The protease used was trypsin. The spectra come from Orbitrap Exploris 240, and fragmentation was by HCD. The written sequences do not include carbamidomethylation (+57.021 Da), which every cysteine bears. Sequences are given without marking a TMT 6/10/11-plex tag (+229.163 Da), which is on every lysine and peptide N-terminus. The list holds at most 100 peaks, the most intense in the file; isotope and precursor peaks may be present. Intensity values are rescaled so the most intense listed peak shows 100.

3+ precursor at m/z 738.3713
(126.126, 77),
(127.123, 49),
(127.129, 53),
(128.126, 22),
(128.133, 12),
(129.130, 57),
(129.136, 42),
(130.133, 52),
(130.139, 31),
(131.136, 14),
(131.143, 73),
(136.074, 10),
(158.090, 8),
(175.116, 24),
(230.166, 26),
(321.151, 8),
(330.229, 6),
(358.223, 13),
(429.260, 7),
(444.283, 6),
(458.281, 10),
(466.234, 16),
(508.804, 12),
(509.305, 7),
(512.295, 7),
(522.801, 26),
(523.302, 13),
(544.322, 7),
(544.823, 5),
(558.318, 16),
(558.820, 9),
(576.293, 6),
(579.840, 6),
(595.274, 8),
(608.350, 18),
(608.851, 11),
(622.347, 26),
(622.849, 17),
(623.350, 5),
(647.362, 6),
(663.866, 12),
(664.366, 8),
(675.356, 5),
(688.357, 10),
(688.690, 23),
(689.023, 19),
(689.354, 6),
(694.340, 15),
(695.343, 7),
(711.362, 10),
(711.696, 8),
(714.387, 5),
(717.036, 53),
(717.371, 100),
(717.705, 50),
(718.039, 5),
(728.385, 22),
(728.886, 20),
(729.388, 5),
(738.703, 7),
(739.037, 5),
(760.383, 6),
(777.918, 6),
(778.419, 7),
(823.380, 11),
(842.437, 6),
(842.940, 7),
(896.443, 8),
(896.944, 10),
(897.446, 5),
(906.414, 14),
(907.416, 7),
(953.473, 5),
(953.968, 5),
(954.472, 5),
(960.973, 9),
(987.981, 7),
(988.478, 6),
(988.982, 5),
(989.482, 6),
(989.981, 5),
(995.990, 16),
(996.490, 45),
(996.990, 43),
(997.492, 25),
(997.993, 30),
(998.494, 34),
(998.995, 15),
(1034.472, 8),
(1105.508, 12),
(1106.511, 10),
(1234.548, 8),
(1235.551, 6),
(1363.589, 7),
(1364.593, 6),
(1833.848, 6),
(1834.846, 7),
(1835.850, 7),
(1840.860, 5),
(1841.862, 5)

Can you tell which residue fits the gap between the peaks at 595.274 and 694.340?
The residue mass of valine (V) is 99.068, which matches the gap of 99.066.

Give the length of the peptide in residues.
Residue count: 14.

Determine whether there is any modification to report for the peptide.
Affirmative: oxidation on M8.

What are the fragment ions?
ion	m/z
y1	175.116
y3	466.234
y4	595.274
y5	694.340
y6	823.380
b1	358.223
b2	429.260
b4++	458.281
b5++	522.801
b6++	558.318
b7++	622.347
b9++	760.383
y1-NH3	158.090
y2-NH3	321.151
y7-CH4SO	906.414
y8-CH4SO	1034.472
y9-CH4SO	1105.508
y10-CH4SO	1234.548
y11-CH4SO	1363.589
a1	330.229
p-CH4SO+++	717.036
immonium Y	136.074
cleaved tag	230.166
reporter ion	126.126
reporter ion	127.123
reporter ion	127.129
reporter ion	128.126
reporter ion	128.133
reporter ion	129.130
reporter ion	129.136
reporter ion	130.133
reporter ion	130.139
reporter ion	131.136
reporter ion	131.143
b5++ 13C	523.302
b6++ 13C	558.820
b7++ 13C	622.849
b7++ 13C2	623.350
y5 13C	695.343
p-CH4SO+++ 13C	717.371
p-CH4SO+++ 13C2	717.705
p-CH4SO+++ 13C3	718.039
y7-CH4SO 13C	907.416
y9-CH4SO 13C	1106.511
y10-CH4SO 13C	1235.551
y11-CH4SO 13C	1364.593

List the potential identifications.
QAKEEAQM(ox)EVEQYR 99%